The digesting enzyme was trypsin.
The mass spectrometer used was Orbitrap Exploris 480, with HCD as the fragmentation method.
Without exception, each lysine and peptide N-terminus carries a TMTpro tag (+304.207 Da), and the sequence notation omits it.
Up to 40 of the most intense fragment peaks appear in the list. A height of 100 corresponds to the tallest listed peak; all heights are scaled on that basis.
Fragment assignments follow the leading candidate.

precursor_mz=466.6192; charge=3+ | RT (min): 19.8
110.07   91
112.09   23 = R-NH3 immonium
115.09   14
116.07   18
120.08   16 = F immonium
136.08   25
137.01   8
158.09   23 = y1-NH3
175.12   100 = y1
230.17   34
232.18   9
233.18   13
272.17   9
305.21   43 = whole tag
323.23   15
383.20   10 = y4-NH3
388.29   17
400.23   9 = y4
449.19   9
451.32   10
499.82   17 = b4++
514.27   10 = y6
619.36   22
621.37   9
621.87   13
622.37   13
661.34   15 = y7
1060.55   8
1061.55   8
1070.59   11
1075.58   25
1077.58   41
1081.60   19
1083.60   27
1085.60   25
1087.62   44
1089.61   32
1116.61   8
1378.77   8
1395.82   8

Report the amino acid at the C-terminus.
R, that is, arginine.

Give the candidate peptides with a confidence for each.
KFGGPGAR (secure)

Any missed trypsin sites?
Missed after K1; count 1.

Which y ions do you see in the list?
y1, y4, y6 and y7.